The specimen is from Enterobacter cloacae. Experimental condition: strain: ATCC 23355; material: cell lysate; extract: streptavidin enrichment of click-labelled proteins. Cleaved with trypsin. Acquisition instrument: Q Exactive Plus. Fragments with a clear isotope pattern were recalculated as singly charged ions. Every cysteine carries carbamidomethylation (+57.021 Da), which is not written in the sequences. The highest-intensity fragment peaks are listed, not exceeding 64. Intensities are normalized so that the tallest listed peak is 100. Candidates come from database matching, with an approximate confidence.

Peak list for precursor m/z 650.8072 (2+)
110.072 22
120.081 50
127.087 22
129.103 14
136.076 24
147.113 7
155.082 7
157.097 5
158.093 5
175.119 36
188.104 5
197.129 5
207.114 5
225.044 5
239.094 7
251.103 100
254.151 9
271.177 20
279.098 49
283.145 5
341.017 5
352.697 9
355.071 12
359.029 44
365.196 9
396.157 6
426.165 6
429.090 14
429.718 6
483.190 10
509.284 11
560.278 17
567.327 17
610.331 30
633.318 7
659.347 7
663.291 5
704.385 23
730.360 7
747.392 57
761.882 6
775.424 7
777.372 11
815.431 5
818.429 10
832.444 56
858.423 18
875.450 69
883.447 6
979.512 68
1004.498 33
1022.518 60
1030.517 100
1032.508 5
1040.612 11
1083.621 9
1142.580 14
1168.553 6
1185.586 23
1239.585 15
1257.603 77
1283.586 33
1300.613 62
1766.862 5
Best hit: DYFGAHTYK(carb)R
Certainty: fairly confident, 90%
Mods: carbamylation on K9
Calculated mass: 1299.5996 Da
Precursor error: +0.2 ppm
Explained intensity: 47%
Order taken from the database: Y8-K9
What each peak is: 110.072 -> immonium H, 120.081 -> immonium F, 136.076 -> immonium Y, 158.093 -> y1-NH3, 175.119 -> y1, 251.103 -> a2, 279.098 -> b2, 365.196 -> y5-H2O^2, 426.165 -> b3, 429.718 -> y7-NH3^2, 483.190 -> b4, 509.284 -> y3, 610.331 -> y4, 730.360 -> y5-NH3, 747.392 -> y5, 818.429 -> y6, 858.423 -> y7-NH3, 875.450 -> y7, 1022.518 -> y8, 1168.553 -> y9-NH3, 1185.586 -> y9, 1300.613 -> precursor